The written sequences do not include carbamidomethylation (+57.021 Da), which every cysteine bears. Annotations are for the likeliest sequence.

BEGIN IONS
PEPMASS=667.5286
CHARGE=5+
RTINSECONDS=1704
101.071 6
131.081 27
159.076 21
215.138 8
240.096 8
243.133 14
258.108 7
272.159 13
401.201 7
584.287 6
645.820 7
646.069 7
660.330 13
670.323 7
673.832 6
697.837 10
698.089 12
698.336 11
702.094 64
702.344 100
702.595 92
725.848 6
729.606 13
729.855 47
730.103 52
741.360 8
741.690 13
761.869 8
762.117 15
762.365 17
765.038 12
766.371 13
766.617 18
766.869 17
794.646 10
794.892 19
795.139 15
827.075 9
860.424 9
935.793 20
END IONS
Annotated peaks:
131.081: a2
159.076: b2
935.793: y26+++
660.330: y17+++
272.159: b3
741.690: y20+++ isotope
765.038: y21+++
860.424: y24+++
741.360: y20+++
401.201: b4
101.071: imm(Q)
Likeliest peptide: SALEQPETGKAGADGGTPTDRYNSYNRPRPK
Estimated probability: 0.90
Could also be: -
Mods: none
Elemental formula: C140H221N45O50
Calculated mass: 3332.6134 Da
Precursor error: -2.0 ppm
Share of listed intensity explained: 19%
Source protein: Zinc finger CCCH domain-containing protein 4 (ZC3H4, Q9UPT8)
Species: Homo sapiens
Order not fixed by the main ion series: S1-A2, P6-E7, T8-K10, G12-D14, G15-K31

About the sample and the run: The origin of the sample is Homo sapiens. Sample details: extract: whole proteome; method: triplex SILAC (light/medium/heavy), basic reversed-phase fractionation, Q Exactive; silac mix: light lenalidomide 1 uM, medium lenalidomide 10 uM, heavy DMSO; fraction: 17. The digesting enzyme was trypsin. Fragmentation = HCD.